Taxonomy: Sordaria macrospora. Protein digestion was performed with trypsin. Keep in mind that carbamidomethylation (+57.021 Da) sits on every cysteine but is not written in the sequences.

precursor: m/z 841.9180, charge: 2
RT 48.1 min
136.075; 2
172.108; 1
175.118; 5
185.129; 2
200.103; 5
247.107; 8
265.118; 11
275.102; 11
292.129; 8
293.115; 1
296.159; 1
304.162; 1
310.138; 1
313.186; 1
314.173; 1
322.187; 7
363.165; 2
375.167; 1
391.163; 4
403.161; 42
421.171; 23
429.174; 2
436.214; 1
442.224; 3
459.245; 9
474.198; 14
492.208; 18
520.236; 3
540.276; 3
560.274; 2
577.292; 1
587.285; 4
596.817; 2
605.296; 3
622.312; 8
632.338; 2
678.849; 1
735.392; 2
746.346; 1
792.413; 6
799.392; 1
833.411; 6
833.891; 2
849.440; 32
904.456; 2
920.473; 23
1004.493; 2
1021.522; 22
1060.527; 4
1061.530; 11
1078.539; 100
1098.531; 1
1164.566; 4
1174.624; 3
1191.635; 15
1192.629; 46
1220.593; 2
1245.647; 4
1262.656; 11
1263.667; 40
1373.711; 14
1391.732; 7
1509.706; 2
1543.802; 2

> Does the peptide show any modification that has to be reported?
No modifications to list.

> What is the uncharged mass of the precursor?
Multiplying (m/z − 1.00728) by 2 gives a neutral mass of 1681.821 Da.

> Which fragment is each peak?
y1 +R (175.12), y2 +F (322.19), y3 +H (459.25), y4 +Y (622.31), y5 +L (735.39), y6 +G (792.41), y7 +G (849.44), y8 +A (920.47), y9 +T (1021.52), y10 +G (1078.54), y11 +L (1191.64), y12 +A (1262.66), b2 +EY (293.12), b3 +Q (421.17), b4 +A (492.21), b5 +L (605.30), b11 (1061.53), y3-NH3 (442.22), y9-NH3 (1004.49), y10-H2O (1060.53), y12-NH3 (1245.65), y13-NH3 (1373.71), b2-H2O (275.10), b3-H2O (403.16), b4-H2O (474.20), b5-H2O (587.29), b7-NH3 (746.35), a2 (265.12), parent-NH3 2+ (833.41), int(QA-CO) (172.11), int(AL) (185.13), int(QA) (200.10), int(YQ) (292.13), int(QAL) (313.19), int(YQA) (363.17), Imm-Y (136.08)

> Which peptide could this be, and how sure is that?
{"EYQALGTAGGLYHFR": "very high, 99%"}

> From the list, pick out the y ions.
y1, y2, y3, y4, y5, y6, y7, y8, y9, y10, y11 and y12.

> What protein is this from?
Mannose-1-phosphate guanyltransferase (SMACR_06963, A0A8S8ZJ48), residues 102 to 116.

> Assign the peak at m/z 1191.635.
m/z 1191.635 is due to y11, that is, the last 11 residues (LGTAGGLYHFR), charge 1+.

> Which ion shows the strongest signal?
That peak, m/z 1078.539, is y10: the last 10 residues (GTAGGLYHFR), charge 1+.